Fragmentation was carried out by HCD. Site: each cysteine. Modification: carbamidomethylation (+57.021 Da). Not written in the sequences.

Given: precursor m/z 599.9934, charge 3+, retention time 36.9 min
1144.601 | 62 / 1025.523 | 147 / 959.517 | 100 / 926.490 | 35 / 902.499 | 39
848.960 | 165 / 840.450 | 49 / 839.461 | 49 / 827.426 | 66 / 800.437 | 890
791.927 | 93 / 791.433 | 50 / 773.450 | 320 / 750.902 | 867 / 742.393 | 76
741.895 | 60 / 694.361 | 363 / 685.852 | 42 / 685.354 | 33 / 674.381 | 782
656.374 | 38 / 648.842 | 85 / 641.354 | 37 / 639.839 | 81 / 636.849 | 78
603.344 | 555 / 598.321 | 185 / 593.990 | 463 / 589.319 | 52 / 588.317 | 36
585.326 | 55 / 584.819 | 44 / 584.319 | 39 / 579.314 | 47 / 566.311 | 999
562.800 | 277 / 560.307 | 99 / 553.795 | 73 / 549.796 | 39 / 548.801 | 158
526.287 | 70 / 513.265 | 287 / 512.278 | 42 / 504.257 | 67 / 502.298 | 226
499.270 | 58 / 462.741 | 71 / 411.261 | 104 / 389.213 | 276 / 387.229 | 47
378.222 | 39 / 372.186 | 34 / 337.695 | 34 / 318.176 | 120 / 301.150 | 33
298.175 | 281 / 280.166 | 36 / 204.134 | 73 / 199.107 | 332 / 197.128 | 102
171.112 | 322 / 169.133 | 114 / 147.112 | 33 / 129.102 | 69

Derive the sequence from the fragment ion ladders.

Precursor m/z 599.9934, charge 3+, neutral mass 1796.958 Da.

y ladder as read from the C-terminus, with water plus a proton (19.018) as the base:
y1 147.112: +128.094 = K
y2 204.134: +57.022 = G
y3 318.176: +114.042 = N
y4 389.213: +71.037 = A
y5 502.298: +113.085 = L/I
y6 603.344: +101.046 = T
y7 674.381: +71.037 = A
y8 773.450: +99.069 = V
y9 902.499: +129.049 = E
y10 959.517: +57.018 = G
y12 1144.601: +185.084 = perhaps A + N, or G + Q (order unknown)
Remaining mass between the last y ion and MH+: 653.36 = residues not identified by this step

With a proton (1.007) as the starting point, the b ladder from the N-terminus reads:
b2 199.107: +198.100 = perhaps P + T (order unknown)
b3 298.175: +99.068 = V
b4 411.261: +113.086 = L/I
b5 526.287: +115.026 = D
b 839.461: +313.174 = residues not identified by this step
b 1025.523: +186.062 = perhaps W, or A + D, or E + G (order unknown)

b 526.287 plus y 1144.601 differs from the neutral mass plus two protons by 128.08 = K

Result: (198.100 Da)VLDK(185.084 Da)GEVATLANGK, incomplete where a mass is shown. L stands for leucine or isoleucine, which have the same mass.

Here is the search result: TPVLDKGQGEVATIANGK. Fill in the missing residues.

The gap of 198.100 is TP, calculated 198.100.
The gap of 185.084 is GQ, calculated 185.080.
Whole peptide: calculated 1796.963 Da, measured 1796.958.

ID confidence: 0.99
Fragment matches: 147.11: y1, 204.13: y2, 318.18: y3, 389.21: y4, 502.30: y5, 603.34: y6, 674.38: y7, 337.70: y7^2, 773.45: y8, 387.23: y8^2, 902.50: y9, 959.52: y10, 1144.60: y12, 636.85: y13^2, 694.36: y14^2, 750.90: y15^2, 800.44: y16^2, 848.96: y17^2, 566.31: y17^3, 199.11: b2, 298.18: b3, 411.26: b4, 526.29: b5, 839.46: b8, 1025.52: b10, 513.27: b10^2, 562.80: b11^2, 598.32: b12^2, 648.84: b13^2, 129.10: y1-18, 301.15: y3-17, 372.19: y4-17, 656.37: y7-18, 378.22: y8-18^2, 685.35: y14-18^2, 685.85: y14-17^2, 741.90: y15-18^2, 742.39: y15-17^2, 791.43: y16-18^2, 791.93: y16-17^2, 840.45: y17-17^2, 280.17: b3-18, 504.26: b10-18^2, 553.80: b11-18^2, 589.32: b12-18^2, 639.84: b13-18^2, 171.11: a2, 593.99: prec-18^3, 169.13: internal-PV-28, 197.13: internal-PV